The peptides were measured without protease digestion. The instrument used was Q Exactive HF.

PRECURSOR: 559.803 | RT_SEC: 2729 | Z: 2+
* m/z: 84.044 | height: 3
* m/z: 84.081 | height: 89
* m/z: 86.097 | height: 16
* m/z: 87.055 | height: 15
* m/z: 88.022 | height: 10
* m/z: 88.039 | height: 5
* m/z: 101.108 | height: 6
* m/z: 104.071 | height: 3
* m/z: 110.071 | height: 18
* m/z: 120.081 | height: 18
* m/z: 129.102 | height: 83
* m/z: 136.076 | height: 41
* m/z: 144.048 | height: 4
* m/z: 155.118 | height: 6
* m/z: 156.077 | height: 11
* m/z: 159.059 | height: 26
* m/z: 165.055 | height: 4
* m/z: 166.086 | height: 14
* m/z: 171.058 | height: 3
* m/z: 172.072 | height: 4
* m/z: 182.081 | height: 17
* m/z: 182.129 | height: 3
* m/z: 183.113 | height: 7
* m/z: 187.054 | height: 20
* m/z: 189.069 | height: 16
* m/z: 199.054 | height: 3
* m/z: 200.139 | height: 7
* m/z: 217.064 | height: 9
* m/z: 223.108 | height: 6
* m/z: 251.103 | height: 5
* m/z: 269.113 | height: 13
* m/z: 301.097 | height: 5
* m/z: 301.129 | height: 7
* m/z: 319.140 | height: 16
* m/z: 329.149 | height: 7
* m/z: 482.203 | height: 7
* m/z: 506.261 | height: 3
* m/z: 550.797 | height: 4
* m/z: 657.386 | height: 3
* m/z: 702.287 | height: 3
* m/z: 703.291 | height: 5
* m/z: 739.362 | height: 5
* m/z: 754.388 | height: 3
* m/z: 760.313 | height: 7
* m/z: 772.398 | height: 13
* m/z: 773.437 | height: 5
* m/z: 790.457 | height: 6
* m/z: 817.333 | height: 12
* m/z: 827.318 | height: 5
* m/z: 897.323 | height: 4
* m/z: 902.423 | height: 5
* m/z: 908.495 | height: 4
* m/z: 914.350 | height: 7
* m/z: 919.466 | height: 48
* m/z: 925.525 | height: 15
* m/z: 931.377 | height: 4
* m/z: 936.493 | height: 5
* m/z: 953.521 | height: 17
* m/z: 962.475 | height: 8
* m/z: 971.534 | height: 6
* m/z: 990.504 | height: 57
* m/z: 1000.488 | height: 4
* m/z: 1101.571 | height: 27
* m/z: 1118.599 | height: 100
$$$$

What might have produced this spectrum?
KAFSRISYF
Assignment confidence: 0.99
Alternatives: none found

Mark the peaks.
y1 166.086
y2 329.149
y6 772.398
y7 919.466
y8 990.504
b2 200.139
b7 790.457
b8 953.521
y6-H2O 754.388
b2-H2O 182.129
b2-NH3 183.113
b7-NH3 773.437
b8-NH3 936.493
a1 101.108
a8 925.525
p-H2O++ 550.797
p 1118.599
immonium K-NH3 84.081
immonium L/I 86.097
immonium F 120.081
immonium Y 136.076

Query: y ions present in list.
y1, y2, y6, y7 and y8.

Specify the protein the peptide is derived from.
Zinc finger protein 791 (ZNF791, Q3KP31, Homo sapiens), residues 363 to 371.

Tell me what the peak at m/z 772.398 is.
Peak m/z 772.398 -> y6: the last 6 residues (SRISYF), charge 1+.